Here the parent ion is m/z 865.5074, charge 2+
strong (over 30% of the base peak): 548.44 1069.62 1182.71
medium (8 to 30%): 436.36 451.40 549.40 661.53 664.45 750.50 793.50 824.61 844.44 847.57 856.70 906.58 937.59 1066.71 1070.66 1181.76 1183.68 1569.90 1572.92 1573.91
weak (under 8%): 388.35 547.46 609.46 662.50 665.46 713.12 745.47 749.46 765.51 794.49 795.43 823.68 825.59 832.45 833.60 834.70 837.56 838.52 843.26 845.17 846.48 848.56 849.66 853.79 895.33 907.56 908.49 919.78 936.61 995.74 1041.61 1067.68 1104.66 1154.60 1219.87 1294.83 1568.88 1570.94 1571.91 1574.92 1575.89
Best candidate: [+304.2071]-MIDELYLPK[+304.2071]
Probability correct: 0.99
Modified residues: a TMTpro tag on the N-terminus and a TMTpro tag on K9
Calculated monoisotopic mass: 1728.9981 Da
Intensity explained: 71%
Bonds covered: 8 of 8
Precursor neutral mass: 1729.000 Da
What each peak is: 436.36 b1, 451.40 y1, 548.44 y2, 549.40 b2, 661.53 y3, 662.50 y3 M+1, 664.45 b3, 665.46 b3 M+1, 765.51 a4, 793.50 b4, 794.49 b4 M+1, 824.61 y4, 825.59 y4 M+1, 856.70 p-H2O 2+, 906.58 b5, 907.56 b5 M+1, 937.59 y5, 1041.61 a6, 1066.71 y6, 1067.68 y6 M+1, 1069.62 b6, 1070.66 b6 M+1, 1181.76 y7, 1182.71 b7, 1183.68 b7 M+1, 1294.83 y8

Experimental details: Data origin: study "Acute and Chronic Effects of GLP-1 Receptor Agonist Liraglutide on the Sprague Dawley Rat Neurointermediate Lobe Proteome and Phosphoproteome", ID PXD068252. This one is from Rattus norvegicus. Conditions of this sample: material: neurointermediate lobe of pituitary; strain: Sprague Dawley; fraction: 10. Digestion: trypsin. Mass spectrometer: Orbitrap Fusion Lumos. Fragmentation method: CID. Fragment masses are of low resolution, good to about 0.5 m/z.